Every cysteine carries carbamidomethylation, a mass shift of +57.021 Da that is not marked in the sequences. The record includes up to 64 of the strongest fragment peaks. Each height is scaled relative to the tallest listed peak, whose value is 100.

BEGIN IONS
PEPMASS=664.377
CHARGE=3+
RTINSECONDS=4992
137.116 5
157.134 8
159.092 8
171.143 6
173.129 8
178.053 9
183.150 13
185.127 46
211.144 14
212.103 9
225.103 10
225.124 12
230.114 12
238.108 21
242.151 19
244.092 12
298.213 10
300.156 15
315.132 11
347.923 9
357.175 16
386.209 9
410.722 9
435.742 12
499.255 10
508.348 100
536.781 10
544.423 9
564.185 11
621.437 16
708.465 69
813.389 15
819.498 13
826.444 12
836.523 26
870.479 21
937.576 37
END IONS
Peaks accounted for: 183.150 internal IP-CO | 185.127 y1 | 211.144 internal IP | 212.103 internal TQ-H2O | 225.124 b2-NH3 | 230.114 internal TQ | 242.151 b2 | 244.092 internal QD | 298.213 y2 | 300.156 internal DAL | 315.132 internal QDA | 357.175 b3 | 508.348 y4 | 621.437 y5 | 708.465 y6 | 819.498 y7-NH3 | 836.523 y7 | 937.576 y8
Proposed sequence: LQDALASNAGLTQSIPILR(+10) (prob. 99%)
Elemental formula: C80[13C]6H149N21[15N]4O28
Theoretical neutral mass: 1990.1087 Da
Matched intensity: 69%
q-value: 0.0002
Protein: Protein PRRC2B (PRRC2B, Q5JSZ5)
Organism: Homo sapiens

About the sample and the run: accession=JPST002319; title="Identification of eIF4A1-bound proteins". Sample source (organism): Homo sapiens. Conditions of this sample: strain: HEK293; material: cells; extract: streptavidin pulldown; silac mix: light naive cells vs heavy SBP-tagged eIF4A1-expressing cells. Protein cleavage by trypsin. Run on Q Exactive.